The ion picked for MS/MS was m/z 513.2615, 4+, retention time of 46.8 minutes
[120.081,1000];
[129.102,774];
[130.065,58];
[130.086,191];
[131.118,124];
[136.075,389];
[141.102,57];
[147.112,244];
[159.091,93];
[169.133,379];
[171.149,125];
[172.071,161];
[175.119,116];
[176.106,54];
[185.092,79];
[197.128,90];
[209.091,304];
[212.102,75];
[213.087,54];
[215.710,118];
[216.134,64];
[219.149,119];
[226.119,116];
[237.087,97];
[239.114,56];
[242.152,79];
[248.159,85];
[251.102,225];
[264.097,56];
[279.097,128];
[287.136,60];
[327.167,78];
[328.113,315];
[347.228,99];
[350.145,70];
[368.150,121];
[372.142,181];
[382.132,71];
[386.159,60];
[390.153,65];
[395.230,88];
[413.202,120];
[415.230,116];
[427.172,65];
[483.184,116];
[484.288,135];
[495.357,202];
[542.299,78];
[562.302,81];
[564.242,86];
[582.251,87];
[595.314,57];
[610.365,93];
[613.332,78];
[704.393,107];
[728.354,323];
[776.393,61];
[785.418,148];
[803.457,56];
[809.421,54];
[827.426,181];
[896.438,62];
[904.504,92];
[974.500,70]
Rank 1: NGVDYIKGTGAFVDEHTVK
Est. probability: 90%
Mods: none
Monoisotopic mass: 2049.0167 Da
Error: +0.1 ppm
Explained intensity: 43%
Bonds covered: 8 of 18
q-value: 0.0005
Annotation:
imm F 120.081
y1-H2O 129.102
imm Y 136.075
y6 728.354
y1 147.112
y1-NH3 130.086
y7 827.426
b2 172.071
y4 484.288
int DEHT 483.184
y3 347.228
y5 613.332
y8 974.500
int GTGA 287.136
y5-H2O 595.314
y7-H2O 809.421

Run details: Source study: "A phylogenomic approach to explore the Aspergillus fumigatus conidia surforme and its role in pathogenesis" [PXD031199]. Sample details: material: conidial surface peptides (trypsin shaving); medium: potato dextrose agar. Protein digestion was performed with trypsin. The instrument in this experiment was Q Exactive HF.